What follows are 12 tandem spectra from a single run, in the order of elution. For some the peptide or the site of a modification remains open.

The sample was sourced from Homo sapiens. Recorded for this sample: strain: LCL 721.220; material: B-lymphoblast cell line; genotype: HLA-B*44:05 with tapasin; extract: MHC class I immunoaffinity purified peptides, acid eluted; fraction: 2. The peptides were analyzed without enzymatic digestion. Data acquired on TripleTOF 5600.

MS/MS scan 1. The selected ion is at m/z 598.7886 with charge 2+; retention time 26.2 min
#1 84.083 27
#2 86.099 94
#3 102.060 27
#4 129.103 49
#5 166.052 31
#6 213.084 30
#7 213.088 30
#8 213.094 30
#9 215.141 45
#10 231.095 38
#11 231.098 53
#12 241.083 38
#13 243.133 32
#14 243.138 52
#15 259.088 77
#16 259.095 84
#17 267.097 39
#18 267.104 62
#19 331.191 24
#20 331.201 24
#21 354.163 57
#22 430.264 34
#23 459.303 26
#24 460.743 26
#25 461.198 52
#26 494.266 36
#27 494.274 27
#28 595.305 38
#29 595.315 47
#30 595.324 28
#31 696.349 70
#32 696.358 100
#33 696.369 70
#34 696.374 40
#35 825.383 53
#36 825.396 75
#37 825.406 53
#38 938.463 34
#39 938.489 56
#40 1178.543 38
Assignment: EELETTKVTM(+15.99)
Confidence: 0.99
Elemental formula: C49H85N11O21S
Error: -1.3 ppm
Bonds covered: 7 of 9
Taxon: Homo sapiens
Order taken from the database: K7-V8
Labelled peaks: y6 = 696.358; Imm-L/I = 86.099; b2 = 259.095; y2 = 267.104; b3-H2O = 354.163; y8 = 938.489; y7 = 825.406; a2 = 231.098; y5 = 595.315; int EL-CO = 215.141; b2-H2O = 241.083; y4 = 494.266; int EL = 243.133; y1 = 166.052; y8-H2O++ = 460.743; int TTK = 331.201

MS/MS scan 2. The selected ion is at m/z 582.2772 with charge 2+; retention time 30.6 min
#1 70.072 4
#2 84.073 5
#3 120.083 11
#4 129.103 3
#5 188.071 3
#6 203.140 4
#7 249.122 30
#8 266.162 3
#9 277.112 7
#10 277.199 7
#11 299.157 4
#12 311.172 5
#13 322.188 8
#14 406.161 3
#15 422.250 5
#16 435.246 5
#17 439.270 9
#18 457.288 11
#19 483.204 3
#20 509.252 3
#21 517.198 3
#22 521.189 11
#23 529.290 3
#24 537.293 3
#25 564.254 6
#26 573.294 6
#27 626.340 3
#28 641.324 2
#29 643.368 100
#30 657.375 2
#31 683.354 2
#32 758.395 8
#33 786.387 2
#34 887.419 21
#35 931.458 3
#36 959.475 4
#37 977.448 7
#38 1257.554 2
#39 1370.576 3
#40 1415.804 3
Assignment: FEEDPGRKW
Confidence: 0.90
Elemental formula: C53H74N14O16
Error: -0.8 ppm
Bonds covered: 2 of 8
Taxon: Homo sapiens
Order taken from the database: F1-E3, P5-W9
Labelled peaks: y5 = 643.368; a2 = 249.122; Imm-F = 120.083; b4 = 521.189; y5++ = 322.188; y6 = 758.395; y5-NH3 = 626.340; b3 = 406.161; y4-NH3 = 529.290

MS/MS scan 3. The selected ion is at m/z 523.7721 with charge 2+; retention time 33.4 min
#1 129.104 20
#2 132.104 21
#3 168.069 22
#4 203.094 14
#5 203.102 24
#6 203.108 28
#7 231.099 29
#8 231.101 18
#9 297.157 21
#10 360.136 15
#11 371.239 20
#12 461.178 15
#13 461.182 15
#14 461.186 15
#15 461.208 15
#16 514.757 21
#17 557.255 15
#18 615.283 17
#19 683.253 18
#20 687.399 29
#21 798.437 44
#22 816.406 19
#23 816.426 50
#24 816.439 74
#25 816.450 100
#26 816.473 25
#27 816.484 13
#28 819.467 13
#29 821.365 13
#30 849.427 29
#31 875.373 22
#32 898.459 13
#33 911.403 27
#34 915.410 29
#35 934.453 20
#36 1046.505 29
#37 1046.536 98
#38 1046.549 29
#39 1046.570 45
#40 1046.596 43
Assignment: TEEEINKAL
Confidence: 0.35
Runners-up: TEEELNAKL - 0.25
The evidence is split between these peptides.
Labelled peaks, assuming the first: y7 = 816.450; precursor = 1046.536; y7-H2O = 798.437; b2 = 231.099; y6 = 687.399; a2 = 203.102; y1 = 132.104; precursor-H2O++ = 514.757; b3 = 360.136

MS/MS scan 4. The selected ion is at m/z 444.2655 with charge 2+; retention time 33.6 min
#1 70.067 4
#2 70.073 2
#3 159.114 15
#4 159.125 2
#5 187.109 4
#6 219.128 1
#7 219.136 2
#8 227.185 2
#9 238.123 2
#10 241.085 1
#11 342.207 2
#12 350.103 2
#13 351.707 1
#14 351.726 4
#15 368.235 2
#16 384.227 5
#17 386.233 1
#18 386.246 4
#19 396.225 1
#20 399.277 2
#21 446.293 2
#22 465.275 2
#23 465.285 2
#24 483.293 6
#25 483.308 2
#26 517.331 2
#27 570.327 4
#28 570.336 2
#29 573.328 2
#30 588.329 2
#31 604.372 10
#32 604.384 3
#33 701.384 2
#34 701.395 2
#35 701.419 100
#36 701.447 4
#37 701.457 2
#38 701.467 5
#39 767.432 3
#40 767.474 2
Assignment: SVPSAKVSL
Confidence: 0.99
Elemental formula: C39H70N10O13
Error: +4.6 ppm
Bonds covered: 6 of 8
Taxon: Homo sapiens
Order taken from the database: S1-V2, S8-L9
Labelled peaks: y7 = 701.419; a2 = 159.114; y6 = 604.372; int PSAKV = 483.293; int PSAK = 384.227; Imm-P = 70.067; b2 = 187.109; b6 = 570.327; y5 = 517.331; y7-H2O++ = 342.207; y2 = 219.136; y4 = 446.293

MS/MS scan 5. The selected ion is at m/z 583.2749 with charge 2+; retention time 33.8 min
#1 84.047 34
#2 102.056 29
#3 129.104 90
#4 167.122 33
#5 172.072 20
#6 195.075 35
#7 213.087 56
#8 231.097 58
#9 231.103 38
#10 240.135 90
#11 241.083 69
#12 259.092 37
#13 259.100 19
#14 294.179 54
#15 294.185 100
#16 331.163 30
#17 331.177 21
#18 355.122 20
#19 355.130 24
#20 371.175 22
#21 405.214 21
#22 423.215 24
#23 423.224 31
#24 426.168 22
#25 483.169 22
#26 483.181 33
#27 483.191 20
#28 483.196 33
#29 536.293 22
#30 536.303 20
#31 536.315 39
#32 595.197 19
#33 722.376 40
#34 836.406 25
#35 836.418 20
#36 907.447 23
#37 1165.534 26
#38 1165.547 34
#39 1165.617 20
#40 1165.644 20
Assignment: EEANGEIEKF
Confidence: 0.99
Elemental formula: C50H76N12O20
Error: +4.6 ppm
Bonds covered: 6 of 9
Taxon: Homo sapiens
Order taken from the database: G5-E6, K9-F10
Labelled peaks: b2-H2O = 241.083; a2 = 231.097; y2 = 294.179; y6 = 722.376; b2 = 259.092; b5-H2O = 483.181; y3 = 423.224; a1 = 102.056; precursor = 1165.534; y8 = 907.447; b4-H2O = 426.168; y3-H2O = 405.214; y7 = 836.418; y4 = 536.303

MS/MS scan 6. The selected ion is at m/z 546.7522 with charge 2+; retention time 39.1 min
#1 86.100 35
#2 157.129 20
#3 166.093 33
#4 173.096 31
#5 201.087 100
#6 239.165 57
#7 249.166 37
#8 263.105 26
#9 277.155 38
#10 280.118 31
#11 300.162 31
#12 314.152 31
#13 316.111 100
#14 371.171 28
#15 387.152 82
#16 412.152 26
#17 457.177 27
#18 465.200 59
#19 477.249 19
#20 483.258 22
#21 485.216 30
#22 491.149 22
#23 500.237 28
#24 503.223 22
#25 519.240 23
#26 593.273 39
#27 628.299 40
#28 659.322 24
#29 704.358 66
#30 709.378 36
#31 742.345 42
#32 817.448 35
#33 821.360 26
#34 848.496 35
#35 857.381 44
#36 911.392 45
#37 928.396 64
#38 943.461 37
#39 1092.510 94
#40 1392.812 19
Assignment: AEDAIQNANF
Confidence: 0.99
Elemental formula: C46H69N13O18
Error: +1.4 ppm
Bonds covered: 6 of 9
Taxon: Homo sapiens
Order taken from the database: A1-E2, A8-F10
Labelled peaks: b3 = 316.111; b2 = 201.087; b4 = 387.152; y4 = 465.200; b7 = 742.345; b6 = 628.299; y5 = 593.273; b5 = 500.237; y2-NH3 = 263.105

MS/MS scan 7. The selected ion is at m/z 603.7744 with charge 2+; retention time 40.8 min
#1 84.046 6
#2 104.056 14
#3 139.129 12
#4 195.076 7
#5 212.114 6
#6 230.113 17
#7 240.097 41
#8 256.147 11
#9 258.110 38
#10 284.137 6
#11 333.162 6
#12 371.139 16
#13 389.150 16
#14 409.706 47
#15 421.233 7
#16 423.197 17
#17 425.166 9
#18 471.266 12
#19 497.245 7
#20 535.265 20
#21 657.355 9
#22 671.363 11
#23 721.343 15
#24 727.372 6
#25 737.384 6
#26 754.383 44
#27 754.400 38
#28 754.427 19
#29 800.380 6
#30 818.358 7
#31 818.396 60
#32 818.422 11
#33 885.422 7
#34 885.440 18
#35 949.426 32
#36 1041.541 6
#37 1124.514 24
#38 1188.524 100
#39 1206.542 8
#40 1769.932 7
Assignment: QEMPWNVRM(+15.99)
Confidence: 0.99
Elemental formula: C51H79N15O15S2
Error: +1.7 ppm
Bonds covered: 4 of 8
Taxon: Homo sapiens
Order taken from the database: Q1-E2, N6-M9
Labelled peaks: y6 = 818.396; y6++ = 409.706; b2-H2O = 240.097; b2 = 258.110; y6-CH4SO = 754.400; y7 = 949.426; y4 = 535.265; y7-CH4SO = 885.440; a2 = 230.113; b3-H2O = 371.139; b3 = 389.150; y5 = 721.343; y4-CH4SO = 471.266; precursor = 1206.542; int PW = 284.137

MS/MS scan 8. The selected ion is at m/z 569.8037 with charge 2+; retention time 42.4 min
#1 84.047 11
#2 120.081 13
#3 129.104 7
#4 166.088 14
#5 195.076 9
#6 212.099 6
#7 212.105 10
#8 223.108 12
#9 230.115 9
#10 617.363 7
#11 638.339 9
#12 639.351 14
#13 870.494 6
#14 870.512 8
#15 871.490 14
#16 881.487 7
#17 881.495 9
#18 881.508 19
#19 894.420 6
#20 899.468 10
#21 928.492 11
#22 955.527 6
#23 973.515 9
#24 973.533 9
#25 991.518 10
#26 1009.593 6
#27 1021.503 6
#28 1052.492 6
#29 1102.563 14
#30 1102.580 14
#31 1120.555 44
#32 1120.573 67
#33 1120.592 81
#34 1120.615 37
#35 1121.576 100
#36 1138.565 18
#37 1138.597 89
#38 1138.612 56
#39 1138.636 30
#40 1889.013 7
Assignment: QENKRLFGF
Confidence: 0.90
Elemental formula: C52H79N15O14
Error: -0.2 ppm
Bonds covered: 4 of 8
Taxon: Homo sapiens
Order taken from the database: Q1-E2, N3-K4, R5-F7
Labelled peaks: precursor = 1138.597; y5 = 639.351; y1 = 166.088; Imm-F = 120.081; y2 = 223.108; b7-NH3 = 899.468; b8 = 973.515; a2 = 230.115; b5-H2O = 638.339; y7 = 881.495; b8-H2O = 955.527

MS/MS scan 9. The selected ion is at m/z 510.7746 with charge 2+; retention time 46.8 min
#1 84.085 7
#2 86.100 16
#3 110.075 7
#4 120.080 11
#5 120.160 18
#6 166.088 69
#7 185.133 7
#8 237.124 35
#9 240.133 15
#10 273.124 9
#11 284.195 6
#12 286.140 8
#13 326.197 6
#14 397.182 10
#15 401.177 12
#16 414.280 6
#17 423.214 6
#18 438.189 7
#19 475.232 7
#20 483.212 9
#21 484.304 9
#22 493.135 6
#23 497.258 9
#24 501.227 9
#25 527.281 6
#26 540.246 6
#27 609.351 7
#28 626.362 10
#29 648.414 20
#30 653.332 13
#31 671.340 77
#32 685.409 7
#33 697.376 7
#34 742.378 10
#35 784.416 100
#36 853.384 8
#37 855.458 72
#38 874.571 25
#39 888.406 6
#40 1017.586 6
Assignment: KEQDGLIAF
Confidence: 0.98
Elemental formula: C46H73N11O15
Error: +5.8 ppm
Bonds covered: 4 of 8
Taxon: Homo sapiens
Order taken from the database: K1-D4, G5-L6
Labelled peaks: b7 = 784.416; b6 = 671.340; b8 = 855.458; y1 = 166.088; y2 = 237.124; b2-H2O = 240.133; b6-H2O = 653.332; Imm-F = 120.080; b4-H2O = 483.212; b4 = 501.227; int DGL = 286.140; b5-H2O = 540.246; int GLI = 284.195

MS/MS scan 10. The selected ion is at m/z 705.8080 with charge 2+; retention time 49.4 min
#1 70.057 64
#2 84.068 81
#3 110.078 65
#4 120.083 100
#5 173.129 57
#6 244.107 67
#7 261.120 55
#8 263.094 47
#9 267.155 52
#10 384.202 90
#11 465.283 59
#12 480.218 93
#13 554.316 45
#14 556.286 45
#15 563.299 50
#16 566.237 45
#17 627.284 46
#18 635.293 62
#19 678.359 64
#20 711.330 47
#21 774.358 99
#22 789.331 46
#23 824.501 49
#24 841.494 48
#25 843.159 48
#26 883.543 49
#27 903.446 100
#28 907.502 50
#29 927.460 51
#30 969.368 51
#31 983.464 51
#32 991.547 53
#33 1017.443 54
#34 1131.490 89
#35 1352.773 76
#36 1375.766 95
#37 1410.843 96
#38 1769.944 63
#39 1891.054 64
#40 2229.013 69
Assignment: NEVHFFENNNF
Confidence: 0.99
Elemental formula: C64H83N17O20
Error: +1.0 ppm
Bonds covered: 5 of 10
Taxon: Homo sapiens
Order taken from the database: N1-H4, E7-N8, N10-F11
Labelled peaks: Imm-F = 120.083; b6 = 774.358; b4 = 480.218; int VHF = 384.202; b9 = 1131.490; b8 = 1017.443; b5 = 627.284; b9++ = 566.237

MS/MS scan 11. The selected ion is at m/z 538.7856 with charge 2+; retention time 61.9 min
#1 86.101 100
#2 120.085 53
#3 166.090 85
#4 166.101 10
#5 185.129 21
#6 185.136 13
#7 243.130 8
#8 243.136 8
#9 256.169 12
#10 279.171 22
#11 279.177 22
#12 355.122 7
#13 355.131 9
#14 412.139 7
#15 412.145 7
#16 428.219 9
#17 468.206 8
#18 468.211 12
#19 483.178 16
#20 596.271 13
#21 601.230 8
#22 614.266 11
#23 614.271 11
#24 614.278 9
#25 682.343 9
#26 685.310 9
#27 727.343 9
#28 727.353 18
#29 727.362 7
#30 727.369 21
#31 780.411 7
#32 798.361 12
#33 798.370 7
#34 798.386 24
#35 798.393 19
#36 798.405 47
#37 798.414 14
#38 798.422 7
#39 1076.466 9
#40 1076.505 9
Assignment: LEQGDALALF
Confidence: 0.99
Elemental formula: C49H77N11O16
Error: +1.6 ppm
Bonds covered: 5 of 9
Taxon: Homo sapiens
Order taken from the database: L1-E2, Q3-G4, D5-A6, L9-F10
Labelled peaks: b8 = 798.405; y2 = 279.171; b6-H2O = 596.271; b4 = 428.219; b6 = 614.278; b2 = 243.136; b7 = 727.362

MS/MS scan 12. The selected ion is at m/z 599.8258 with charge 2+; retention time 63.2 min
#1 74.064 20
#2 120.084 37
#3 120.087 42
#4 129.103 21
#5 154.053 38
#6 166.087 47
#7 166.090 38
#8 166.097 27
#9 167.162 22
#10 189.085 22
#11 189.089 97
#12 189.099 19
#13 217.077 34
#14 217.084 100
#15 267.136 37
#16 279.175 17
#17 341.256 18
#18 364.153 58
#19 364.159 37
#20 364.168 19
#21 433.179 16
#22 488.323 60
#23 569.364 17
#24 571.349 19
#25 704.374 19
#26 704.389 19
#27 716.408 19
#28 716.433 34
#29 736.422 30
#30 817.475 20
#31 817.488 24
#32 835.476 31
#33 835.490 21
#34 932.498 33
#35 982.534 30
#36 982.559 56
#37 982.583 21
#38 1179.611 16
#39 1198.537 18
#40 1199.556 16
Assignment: SEFVKILDTF
Confidence: 0.99
Elemental formula: C57H87N11O17
Error: +7.4 ppm
Bonds covered: 7 of 9
Taxon: Homo sapiens
Order taken from the database: S1-E2, K5-I6
Labelled peaks: b2 = 217.084; int FVKI = 488.323; b3 = 364.153; y8 = 982.559; y1 = 166.087; y2 = 267.136; b8 = 932.498; y6 = 736.422; b7 = 817.488; a2 = 189.085; y7 = 835.490; b6 = 704.389; int VKI = 341.256